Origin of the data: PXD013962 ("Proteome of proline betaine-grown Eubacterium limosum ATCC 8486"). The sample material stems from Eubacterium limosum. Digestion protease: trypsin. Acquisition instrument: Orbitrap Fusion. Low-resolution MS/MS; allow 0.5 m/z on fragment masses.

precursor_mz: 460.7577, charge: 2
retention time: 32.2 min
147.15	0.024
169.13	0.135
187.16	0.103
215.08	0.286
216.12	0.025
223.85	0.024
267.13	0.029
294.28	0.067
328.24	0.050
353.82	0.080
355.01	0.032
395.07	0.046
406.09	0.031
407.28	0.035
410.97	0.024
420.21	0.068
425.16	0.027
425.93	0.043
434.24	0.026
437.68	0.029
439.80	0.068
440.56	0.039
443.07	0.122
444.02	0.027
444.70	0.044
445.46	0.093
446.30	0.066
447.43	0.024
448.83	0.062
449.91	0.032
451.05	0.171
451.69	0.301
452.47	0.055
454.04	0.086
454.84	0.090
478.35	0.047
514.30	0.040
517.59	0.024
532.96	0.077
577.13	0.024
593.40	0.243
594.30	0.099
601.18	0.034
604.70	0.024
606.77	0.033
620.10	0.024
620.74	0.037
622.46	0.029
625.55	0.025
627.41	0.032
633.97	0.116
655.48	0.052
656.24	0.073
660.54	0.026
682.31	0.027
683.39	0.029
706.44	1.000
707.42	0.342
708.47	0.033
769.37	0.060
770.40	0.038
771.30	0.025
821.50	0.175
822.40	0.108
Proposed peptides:
- VDIDALFK (99%)
Formula: C43H69N9O13
Monoisotopic mass: 919.5015 Da
Error: -0.7 ppm
Explained intensity: 57%
Bond coverage: 7 of 7
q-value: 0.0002
Organism: Eubacterium limosum
Interpreted peaks: y1 (147.15), a2 (187.16), b2 (215.08), y2 (294.28), b3 (328.24), y6^2 (353.82), y3 (407.28), b4-H2O (425.16), p-H2O^2 (451.69), y4 (478.35), b5 (514.30), y5 (593.40), y5 iso1 (594.30), b6 (627.41), y6 (706.44), y6 iso1 (707.42), y7 (821.50), y7 iso1 (822.40)